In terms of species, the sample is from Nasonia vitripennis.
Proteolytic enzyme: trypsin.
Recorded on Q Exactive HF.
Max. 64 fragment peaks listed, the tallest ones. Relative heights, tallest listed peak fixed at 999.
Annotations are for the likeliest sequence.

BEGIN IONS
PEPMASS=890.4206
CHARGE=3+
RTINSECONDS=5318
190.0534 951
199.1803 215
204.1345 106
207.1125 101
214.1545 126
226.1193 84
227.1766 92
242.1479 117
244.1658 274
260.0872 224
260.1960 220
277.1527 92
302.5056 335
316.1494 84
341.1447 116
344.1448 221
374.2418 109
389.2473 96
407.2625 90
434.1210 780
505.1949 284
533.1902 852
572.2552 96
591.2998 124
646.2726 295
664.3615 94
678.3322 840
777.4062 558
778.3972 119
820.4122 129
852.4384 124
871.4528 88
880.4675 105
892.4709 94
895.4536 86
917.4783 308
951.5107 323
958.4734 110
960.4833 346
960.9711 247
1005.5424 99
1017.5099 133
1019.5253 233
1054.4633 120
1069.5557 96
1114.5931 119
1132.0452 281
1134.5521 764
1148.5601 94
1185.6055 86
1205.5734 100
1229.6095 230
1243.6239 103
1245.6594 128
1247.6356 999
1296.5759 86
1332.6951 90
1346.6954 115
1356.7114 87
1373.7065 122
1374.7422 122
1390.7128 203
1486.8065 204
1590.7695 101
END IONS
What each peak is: 244.1658 (y2 +PK) | 917.4783 (y8) | 1245.6594 (y11 +TNI) | 1373.7065 (y12 +Q) | 1486.8065 (y13 +I) | 880.4675 (y15++ +SW) | 960.4833 (y16++ +C(+57.02)) | 1132.0452 (y19++ +DDI) | 1205.5734 (y20++ +F) | 260.0872 (b3 +DGS) | 242.1479 (y4-H2O++) | 1356.7114 (y12-NH3) | 871.4528 (y15-H2O++)
ID: DGSFDDIC(+57.02)SWIQTNISDITKEPK (confidence 0.90)
Molecular formula: C115H177N29O42S | Bonds covered: 9 of 22